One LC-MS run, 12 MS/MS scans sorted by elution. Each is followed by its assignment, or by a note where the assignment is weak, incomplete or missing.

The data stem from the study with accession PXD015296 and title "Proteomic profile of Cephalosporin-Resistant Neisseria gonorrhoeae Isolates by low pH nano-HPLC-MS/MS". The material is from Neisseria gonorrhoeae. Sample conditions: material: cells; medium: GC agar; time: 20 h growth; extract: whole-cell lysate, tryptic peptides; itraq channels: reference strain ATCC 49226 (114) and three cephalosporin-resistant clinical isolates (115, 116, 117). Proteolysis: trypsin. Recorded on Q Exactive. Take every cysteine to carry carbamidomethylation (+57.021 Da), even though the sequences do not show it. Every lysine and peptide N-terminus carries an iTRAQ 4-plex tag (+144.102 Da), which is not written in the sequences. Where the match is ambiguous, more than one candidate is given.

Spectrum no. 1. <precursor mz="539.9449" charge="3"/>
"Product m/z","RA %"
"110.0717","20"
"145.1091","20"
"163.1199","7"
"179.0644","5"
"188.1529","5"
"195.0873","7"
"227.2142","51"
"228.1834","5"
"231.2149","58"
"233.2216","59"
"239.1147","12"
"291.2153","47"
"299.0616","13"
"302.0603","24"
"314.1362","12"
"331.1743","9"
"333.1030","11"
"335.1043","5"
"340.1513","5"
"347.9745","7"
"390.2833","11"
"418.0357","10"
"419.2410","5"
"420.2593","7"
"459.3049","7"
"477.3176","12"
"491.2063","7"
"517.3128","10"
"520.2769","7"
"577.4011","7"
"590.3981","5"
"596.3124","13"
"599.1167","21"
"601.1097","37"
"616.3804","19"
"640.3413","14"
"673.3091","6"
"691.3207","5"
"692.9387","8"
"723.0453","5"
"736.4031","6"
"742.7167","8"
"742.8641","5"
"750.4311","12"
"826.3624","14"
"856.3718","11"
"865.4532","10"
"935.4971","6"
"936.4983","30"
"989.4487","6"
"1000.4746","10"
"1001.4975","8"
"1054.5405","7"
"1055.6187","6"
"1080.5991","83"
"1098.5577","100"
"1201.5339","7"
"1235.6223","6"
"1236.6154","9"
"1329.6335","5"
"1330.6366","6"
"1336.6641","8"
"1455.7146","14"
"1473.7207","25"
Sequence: HTHPFVDTPEK + a sodium ion in place of a proton (+21.982 Da) (site open) 90%
Assignments: 110.0717 H immonium, 145.1091 tag ion, 291.2153 y(1), 420.2593 y(2), 517.3128 y(3), 520.2769 b(3), 1000.4746 b(7), 1001.4975 y(7), 1098.5577 y(8), 1235.6223 y(9), 1236.6154 y(9) M+1, 1336.6641 y(10)

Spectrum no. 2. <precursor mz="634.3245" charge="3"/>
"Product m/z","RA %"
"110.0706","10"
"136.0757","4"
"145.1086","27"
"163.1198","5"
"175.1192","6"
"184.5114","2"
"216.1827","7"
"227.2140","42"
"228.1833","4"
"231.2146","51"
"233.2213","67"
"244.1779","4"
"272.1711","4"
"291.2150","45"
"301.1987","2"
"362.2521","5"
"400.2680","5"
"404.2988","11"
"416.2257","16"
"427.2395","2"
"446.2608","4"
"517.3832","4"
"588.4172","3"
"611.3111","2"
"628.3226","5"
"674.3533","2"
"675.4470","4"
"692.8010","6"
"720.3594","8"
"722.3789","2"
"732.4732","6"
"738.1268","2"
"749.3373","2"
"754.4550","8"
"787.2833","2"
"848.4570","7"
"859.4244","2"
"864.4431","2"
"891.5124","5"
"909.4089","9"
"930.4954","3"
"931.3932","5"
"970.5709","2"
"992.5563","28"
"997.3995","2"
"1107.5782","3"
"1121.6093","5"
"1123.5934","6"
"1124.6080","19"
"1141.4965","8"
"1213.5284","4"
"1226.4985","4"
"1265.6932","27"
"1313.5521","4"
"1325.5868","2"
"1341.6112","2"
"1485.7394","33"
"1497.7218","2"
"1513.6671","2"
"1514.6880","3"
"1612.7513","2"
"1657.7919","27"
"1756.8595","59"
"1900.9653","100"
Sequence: none found

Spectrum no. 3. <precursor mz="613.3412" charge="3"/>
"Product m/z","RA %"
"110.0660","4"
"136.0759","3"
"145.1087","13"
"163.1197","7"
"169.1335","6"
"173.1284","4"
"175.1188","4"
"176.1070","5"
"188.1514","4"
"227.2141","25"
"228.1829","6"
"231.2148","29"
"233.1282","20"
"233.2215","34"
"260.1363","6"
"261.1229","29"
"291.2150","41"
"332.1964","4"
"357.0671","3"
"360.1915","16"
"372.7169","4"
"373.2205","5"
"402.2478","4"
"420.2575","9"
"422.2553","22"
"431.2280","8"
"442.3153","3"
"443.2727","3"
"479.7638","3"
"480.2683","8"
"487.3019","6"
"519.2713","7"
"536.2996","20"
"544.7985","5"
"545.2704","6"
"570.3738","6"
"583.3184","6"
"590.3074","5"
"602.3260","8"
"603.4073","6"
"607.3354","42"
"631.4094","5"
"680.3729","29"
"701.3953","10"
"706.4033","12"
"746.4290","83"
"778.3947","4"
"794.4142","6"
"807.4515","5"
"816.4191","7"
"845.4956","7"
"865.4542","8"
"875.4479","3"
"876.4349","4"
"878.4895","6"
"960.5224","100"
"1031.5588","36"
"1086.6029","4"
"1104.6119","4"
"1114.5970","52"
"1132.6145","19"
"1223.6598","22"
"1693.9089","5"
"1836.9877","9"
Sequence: N[Deamidated]KVDVDATVANMK 99%
Mods: deamidation on N1; Calculated monoisotopic mass: 1836.9981 Da; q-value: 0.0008
Assignments: 145.1087 tag ion, 260.1363 b(1), 291.2150 y(1), 422.2553 y(2), 487.3019 int KVD, 519.2713 y(3)-NH3, 536.2996 y(3), 590.3074 y(4)-NH3, 603.4073 a(3), 607.3354 y(4), 706.4033 y(5), 746.4290 b(4), 807.4515 y(6), 845.4956 b(5), 878.4895 y(7), 960.5224 b(6), 1031.5588 b(7), 1104.6119 a(8), 1114.5970 b(8)-H2O, 1132.6145 b(8)

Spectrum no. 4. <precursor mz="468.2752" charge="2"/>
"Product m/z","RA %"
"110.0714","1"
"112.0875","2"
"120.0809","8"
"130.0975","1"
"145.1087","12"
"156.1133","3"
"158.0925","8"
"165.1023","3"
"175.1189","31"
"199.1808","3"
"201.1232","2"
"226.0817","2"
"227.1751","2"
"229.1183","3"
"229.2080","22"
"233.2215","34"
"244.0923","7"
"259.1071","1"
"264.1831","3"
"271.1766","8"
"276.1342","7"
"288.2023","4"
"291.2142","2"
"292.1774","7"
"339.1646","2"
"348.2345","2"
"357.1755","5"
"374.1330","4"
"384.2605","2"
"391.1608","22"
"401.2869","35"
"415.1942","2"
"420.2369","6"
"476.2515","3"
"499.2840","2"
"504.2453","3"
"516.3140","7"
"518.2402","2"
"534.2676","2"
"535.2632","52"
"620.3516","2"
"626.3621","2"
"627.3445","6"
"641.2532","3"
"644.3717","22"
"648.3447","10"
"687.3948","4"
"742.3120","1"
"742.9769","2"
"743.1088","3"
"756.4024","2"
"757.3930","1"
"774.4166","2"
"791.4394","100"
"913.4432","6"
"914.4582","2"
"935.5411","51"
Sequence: FGADILR 98%
Mods: only the fixed ones; Calculated monoisotopic mass: 934.5358 Da; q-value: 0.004
Assignments: 112.0875 R-NH3 immonium, 120.0809 F immonium, 145.1087 tag ion, 158.0925 y(1)-NH3, 175.1189 y(1), 244.0923 int GAD, 264.1831 a(1), 271.1766 y(2)-NH3, 288.2023 y(2), 292.1774 b(1), 357.1755 int GADI, 384.2605 y(3)-NH3, 401.2869 y(3), 420.2369 b(3), 499.2840 y(4)-NH3, 516.3140 y(4), 535.2632 b(4), 620.3516 a(5), 626.3621 y(6)-H2O, 627.3445 y(6)-NH3, 644.3717 y(6), 648.3447 b(5), 935.5411 precursor

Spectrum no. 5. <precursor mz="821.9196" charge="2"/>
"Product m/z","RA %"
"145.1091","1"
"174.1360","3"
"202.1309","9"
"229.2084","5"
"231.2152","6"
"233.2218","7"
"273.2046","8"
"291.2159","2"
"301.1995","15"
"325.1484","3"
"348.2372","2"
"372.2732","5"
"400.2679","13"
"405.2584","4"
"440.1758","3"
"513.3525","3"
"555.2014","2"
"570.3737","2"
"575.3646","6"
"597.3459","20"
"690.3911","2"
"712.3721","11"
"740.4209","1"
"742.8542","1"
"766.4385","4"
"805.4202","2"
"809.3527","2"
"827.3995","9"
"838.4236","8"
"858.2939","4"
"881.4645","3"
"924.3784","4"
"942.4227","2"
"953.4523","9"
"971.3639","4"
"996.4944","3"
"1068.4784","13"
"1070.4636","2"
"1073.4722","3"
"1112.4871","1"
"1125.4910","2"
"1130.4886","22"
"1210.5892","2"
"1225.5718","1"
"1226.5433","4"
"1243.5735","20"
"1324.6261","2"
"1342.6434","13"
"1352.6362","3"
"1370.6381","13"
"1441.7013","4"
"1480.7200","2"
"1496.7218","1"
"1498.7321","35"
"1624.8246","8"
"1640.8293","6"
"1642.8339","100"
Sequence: GVVLGMDDDGIGGK and a sodium ion in place of a proton (+21.982 Da), position not fixed by the fragments 90%
Assignments: 145.1091 tag ion, 174.1360 a(1), 202.1309 b(1), 273.2046 a(2), 291.2159 y(1), 301.1995 b(2), 348.2372 y(2), 372.2732 a(3), 400.2679 b(3), 405.2584 y(3), 513.3525 b(4), 570.3737 b(5), 575.3646 y(5), 690.3911 y(6), 805.4202 y(7), 838.4236 b(7), 942.4227 y(8), 953.4523 b(8), 1068.4784 b(9), 1073.4722 y(9), 1112.4871 y(10)-H2O, 1125.4910 b(10), 1130.4886 y(10), 1225.5718 y(11)-H2O, 1226.5433 y(11)-NH3, 1243.5735 y(11), 1324.6261 y(12)-H2O, 1342.6434 y(12), 1352.6362 b(13), 1441.7013 y(13), 1642.8339 precursor

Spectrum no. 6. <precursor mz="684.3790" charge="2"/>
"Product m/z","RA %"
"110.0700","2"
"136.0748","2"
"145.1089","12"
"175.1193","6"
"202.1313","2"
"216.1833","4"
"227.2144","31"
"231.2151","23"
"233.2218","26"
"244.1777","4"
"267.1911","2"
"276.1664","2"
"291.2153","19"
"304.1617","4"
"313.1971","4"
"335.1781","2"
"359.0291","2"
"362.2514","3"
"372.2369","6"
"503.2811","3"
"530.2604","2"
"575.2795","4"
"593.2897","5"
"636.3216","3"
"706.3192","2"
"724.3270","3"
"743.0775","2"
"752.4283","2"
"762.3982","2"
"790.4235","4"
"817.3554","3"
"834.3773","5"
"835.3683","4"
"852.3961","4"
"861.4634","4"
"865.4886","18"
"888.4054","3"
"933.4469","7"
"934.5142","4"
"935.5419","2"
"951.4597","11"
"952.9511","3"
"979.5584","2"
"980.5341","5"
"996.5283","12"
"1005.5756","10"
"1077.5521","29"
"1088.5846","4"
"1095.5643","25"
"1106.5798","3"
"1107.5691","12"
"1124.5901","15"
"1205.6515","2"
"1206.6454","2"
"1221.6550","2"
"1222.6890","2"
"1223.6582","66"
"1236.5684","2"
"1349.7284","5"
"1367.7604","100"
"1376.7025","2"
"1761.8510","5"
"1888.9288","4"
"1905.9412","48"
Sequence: VQMPINLDK plus a sodium ion in place of a proton (+21.982 Da), site not determined 90%
Assignments: 145.1089 tag ion, 216.1833 a(1), 244.1777 b(1), 291.2153 y(1), 372.2369 b(2), 503.2811 b(3), 575.2795 int PINLD[Cation:Na], 865.4886 y(6), 996.5283 y(7), 1077.5521 b(8), 1106.5798 y(8)-H2O, 1107.5691 y(8)-NH3, 1124.5901 y(8), 1367.7604 precursor

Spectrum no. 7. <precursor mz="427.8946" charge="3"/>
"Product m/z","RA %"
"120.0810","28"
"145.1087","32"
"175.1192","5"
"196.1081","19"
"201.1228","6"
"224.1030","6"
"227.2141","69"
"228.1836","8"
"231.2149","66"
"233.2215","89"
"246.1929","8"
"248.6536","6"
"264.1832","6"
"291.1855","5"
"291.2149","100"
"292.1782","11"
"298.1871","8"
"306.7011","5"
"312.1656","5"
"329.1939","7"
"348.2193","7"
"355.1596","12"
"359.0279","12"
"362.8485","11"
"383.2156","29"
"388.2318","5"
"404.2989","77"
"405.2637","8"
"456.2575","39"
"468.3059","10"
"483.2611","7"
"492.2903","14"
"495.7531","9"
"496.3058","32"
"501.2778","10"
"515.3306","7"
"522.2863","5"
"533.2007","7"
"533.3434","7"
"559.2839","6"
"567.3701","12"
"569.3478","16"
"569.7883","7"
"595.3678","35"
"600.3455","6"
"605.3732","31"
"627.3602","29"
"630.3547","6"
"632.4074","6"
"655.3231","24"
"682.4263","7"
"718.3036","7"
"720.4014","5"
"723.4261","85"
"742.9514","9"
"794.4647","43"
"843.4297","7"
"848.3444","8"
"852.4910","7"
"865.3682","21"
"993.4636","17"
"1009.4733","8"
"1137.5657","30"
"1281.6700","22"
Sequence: FFTDLSNK plus a sodium ion in place of a proton (+21.982 Da), site not determined 90%
Assignments: 120.0810 F immonium, 145.1087 tag ion, 264.1832 a(1), 291.2149 y(1), 292.1782 b(1), 388.2318 y(2)-NH3, 492.2903 y(3), 495.7531 y(7)^2+, 522.2863 b(3)-H2O, 605.3732 y(4), 843.4297 y(6), 1281.6700 precursor

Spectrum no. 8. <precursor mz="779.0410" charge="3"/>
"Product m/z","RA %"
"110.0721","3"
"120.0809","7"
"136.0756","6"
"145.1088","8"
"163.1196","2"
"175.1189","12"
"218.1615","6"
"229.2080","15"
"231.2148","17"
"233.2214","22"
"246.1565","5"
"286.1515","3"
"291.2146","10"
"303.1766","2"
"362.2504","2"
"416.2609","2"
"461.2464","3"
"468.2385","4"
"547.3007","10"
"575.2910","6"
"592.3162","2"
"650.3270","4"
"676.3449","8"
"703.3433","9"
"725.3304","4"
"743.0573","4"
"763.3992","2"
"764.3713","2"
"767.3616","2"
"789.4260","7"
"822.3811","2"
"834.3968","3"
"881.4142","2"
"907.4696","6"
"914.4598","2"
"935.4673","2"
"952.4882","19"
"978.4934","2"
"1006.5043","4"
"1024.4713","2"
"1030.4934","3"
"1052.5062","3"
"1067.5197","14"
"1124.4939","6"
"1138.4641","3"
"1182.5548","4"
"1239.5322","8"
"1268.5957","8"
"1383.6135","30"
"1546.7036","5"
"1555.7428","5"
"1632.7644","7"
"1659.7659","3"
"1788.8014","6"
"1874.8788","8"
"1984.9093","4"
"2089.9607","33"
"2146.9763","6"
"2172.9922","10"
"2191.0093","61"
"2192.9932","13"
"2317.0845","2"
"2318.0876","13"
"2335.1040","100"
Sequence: unidentified

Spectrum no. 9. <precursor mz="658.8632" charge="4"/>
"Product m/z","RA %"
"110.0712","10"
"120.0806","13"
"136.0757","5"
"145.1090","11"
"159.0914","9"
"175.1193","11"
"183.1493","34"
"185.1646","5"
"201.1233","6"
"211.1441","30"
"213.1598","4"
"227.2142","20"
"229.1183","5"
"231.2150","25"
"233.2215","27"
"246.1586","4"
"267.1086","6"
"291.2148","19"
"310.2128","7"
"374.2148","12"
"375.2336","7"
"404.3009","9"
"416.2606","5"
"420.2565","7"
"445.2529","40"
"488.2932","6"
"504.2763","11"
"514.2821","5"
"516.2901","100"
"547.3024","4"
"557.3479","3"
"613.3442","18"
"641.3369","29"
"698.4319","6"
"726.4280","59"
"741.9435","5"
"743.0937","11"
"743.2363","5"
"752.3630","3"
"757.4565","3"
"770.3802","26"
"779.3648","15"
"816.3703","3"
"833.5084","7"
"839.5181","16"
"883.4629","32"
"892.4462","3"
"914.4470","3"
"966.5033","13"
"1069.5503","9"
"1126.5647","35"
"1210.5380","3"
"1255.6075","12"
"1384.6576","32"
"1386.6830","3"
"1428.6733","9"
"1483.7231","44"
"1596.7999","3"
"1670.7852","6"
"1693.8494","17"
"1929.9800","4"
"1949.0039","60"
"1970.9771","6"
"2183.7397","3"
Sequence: TQAAPLLVPLVEEGWLEHEVTR at M+1 99%
Mods: only the fixed ones; Calculated monoisotopic mass: 2630.4190 Da; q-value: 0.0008
Assignments: 110.0712 H immonium, 145.1090 tag ion, 159.0914 W immonium, 175.1193 y(1), 183.1493 int PL-CO, 185.1646 int LV-CO, 201.1233 int VT, 211.1441 int PL, 213.1598 int LV, 229.1183 int VE, 246.1586 b(1), 267.1086 int EH, 310.2128 int LVP, 374.2148 b(2), 375.2336 y(3), 445.2529 b(3), 488.2932 a(4), 504.2763 y(4), 516.2901 b(4), 613.3442 b(5), 641.3369 y(5), 698.4319 a(6), 726.4280 b(6), 752.3630 y(6)-H2O, 770.3802 y(6), 839.5181 b(7), 883.4629 y(7), 1069.5503 y(8), 1126.5647 y(9), 1255.6075 y(10), 1384.6576 y(11), 1483.7231 y(12), 1596.7999 y(13), 1693.8494 y(14)

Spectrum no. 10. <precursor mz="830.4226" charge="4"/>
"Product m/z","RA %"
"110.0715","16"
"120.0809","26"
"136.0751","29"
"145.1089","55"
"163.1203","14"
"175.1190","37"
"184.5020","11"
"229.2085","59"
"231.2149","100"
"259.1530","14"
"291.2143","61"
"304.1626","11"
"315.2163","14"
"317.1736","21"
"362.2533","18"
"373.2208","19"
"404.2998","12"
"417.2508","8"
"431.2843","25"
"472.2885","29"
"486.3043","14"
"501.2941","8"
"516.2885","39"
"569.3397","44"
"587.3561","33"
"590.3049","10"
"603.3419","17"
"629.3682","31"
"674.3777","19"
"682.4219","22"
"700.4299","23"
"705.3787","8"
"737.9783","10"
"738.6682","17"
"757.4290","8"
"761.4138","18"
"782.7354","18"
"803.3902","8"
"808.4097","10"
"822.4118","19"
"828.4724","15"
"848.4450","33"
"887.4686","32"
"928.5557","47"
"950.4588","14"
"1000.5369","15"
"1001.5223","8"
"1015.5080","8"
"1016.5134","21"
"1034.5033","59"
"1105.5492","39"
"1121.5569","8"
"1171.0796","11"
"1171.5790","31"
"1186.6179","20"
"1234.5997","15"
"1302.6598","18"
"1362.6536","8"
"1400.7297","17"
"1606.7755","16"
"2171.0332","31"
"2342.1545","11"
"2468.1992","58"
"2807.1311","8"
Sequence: IDLTIEVPSLSAAELMQ[Deamidated]QEAGESSASVLER 55% or IDLTIEVPSLSAAELMQQEAGESSASVLER at M+1 30%
The 1 Da shift has two readings: isotope or deamidation.
Assignments for the first candidate: 145.1089 tag ion, 175.1190 y(1), 304.1626 y(2), 373.2208 b(2), 417.2508 y(3), 486.3043 b(3), 569.3397 b(4)-H2O, 587.3561 b(4), 603.3419 y(5), 674.3777 y(6), 682.4219 b(5)-H2O, 700.4299 b(5), 761.4138 y(7), 848.4450 y(8), 928.5557 b(7), 1016.5134 y(10)-H2O, 1034.5033 y(10), 1105.5492 y(11), 1234.5997 y(12), 1362.6536 y(13), 2342.1545 b(21)

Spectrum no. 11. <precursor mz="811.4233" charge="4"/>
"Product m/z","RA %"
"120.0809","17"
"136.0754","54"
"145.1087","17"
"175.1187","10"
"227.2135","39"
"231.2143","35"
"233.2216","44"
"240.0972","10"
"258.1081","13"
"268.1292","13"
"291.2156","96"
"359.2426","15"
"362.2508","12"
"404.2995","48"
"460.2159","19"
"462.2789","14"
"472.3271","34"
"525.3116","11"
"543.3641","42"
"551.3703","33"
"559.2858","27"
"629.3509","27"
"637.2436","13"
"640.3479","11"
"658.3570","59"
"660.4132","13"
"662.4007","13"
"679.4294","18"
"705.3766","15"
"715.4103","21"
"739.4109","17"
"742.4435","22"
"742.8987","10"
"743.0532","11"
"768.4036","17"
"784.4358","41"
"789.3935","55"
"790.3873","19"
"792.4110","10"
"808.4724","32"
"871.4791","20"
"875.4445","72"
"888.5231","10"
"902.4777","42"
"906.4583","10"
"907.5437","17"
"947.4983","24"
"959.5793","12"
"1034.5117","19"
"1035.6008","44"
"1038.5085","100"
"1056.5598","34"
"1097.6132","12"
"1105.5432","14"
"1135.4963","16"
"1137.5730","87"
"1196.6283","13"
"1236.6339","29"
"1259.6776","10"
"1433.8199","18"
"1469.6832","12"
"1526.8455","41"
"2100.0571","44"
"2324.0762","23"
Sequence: TLLAN[Deamidated]GCYVVAEGANMPSTLGAVEQFIK 95%
Mods: deamidation on N5; Calculated monoisotopic mass: 3241.6607 Da; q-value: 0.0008
Assignments: 120.0809 F immonium, 136.0754 Y immonium, 145.1087 tag ion, 240.0972 int EQ-H2O, 258.1081 int EQ, 291.2156 y(1), 359.2426 b(2), 404.2995 y(2), 472.3271 b(3), 543.3641 b(4), 551.3703 y(3), 662.4007 y(4)-NH3, 679.4294 y(4), 715.4103 b(6), 808.4724 y(5), 875.4445 b(7), 907.5437 y(6), 1035.6008 y(8), 1038.5085 b(8), 1137.5730 b(9), 1433.8199 y(12)

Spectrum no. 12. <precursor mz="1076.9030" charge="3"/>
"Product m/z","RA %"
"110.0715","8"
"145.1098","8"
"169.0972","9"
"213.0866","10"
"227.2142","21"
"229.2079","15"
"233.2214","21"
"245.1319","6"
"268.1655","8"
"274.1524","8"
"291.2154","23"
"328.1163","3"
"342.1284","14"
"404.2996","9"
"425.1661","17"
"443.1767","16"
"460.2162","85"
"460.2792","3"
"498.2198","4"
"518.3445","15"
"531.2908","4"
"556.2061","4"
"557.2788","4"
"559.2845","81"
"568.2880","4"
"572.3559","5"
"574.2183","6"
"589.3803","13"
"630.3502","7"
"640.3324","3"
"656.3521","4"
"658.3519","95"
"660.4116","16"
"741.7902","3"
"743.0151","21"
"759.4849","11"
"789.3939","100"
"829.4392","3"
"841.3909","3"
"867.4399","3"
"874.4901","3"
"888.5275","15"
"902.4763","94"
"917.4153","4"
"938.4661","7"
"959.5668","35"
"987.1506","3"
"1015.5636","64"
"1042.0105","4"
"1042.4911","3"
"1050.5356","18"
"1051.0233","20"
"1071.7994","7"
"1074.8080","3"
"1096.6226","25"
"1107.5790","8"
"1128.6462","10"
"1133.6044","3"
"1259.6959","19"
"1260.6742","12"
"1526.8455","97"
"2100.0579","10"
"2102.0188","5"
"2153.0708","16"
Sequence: EADVVMLLLPDETMPAVYHAEVAANLK at M+1 99%
Mods: only the fixed ones; Calculated monoisotopic mass: 3226.6861 Da; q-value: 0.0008
Assignments: 110.0715 H immonium, 145.1098 tag ion, 169.0972 int PA, 213.0866 int PD, 245.1319 int ML, 268.1655 int PAV, 274.1524 b(1), 291.2154 y(1), 342.1284 int PDE, 404.2996 y(2), 443.1767 int PDET, 460.2162 b(3), 518.3445 y(3), 531.2908 a(4), 559.2845 b(4), 568.2880 int PAVYH, 572.3559 y(4)-NH3, 574.2183 int PDETM, 589.3803 y(4), 630.3502 y(10)^2+, 658.3519 b(5), 660.4116 y(5), 759.4849 y(6), 789.3939 b(6), 829.4392 y(14)^2+, 888.5275 y(7), 902.4763 b(7), 959.5668 y(8), 1015.5636 b(8), 1042.0105 y(18)-NH3^2+, 1050.5356 y(18)^2+, 1096.6226 y(9), 1128.6462 b(9), 1259.6959 y(10), 1526.8455 y(13), 2100.0579 y(18)